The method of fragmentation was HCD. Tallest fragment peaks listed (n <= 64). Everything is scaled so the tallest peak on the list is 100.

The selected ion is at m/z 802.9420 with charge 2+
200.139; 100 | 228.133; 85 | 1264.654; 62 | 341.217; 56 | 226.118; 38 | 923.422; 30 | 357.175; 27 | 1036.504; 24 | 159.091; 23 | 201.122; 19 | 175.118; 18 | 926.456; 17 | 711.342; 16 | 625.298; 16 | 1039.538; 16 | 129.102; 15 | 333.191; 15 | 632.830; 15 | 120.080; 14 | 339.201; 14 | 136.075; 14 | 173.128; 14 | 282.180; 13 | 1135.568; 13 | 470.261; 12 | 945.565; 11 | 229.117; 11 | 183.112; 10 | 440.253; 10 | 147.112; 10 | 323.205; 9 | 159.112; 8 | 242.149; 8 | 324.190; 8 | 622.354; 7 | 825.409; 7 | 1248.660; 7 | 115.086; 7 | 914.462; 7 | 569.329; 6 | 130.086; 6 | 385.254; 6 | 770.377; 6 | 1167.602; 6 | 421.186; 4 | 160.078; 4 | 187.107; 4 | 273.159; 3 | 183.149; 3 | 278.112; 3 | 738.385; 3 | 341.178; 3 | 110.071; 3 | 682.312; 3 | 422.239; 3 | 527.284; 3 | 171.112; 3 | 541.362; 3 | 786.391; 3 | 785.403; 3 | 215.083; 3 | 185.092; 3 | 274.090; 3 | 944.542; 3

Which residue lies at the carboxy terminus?
Lysine, written K.

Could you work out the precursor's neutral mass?
(m/z − 1.00728) × 2 = 1603.869 Da.

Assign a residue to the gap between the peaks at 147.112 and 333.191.
The residue mass of tryptophan (W) is 186.079, which matches the gap of 186.079.

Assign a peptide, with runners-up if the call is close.
NLIPQITSIYEWK (almost certain, 99%)

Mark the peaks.
  129.102 y1-H2O
  130.086 y1-NH3
  136.075 Imm-Y
  147.112 y1
  159.091 Imm-W
  173.128 int(SI-CO)
  183.112 int(SI-H2O)
  200.139 a2
  201.122 int(SI)
  226.118 int(PQ)
  228.133 b2
  242.149 int(QI)
  323.205 b3-H2O
  324.190 b3-NH3
  333.191 y2
  339.201 int(IPQ)
  341.217 b3
  527.284 int(PQITS)
  625.298 y4
  632.830 y10 2+
  738.385 y5
  825.409 y6
  926.456 y7
  1039.538 y8
  1167.602 y9
  1264.654 y10

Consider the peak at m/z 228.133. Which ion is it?
For m/z 228.133, the assignment is b2: the first 2 residues (NL), charge 1+.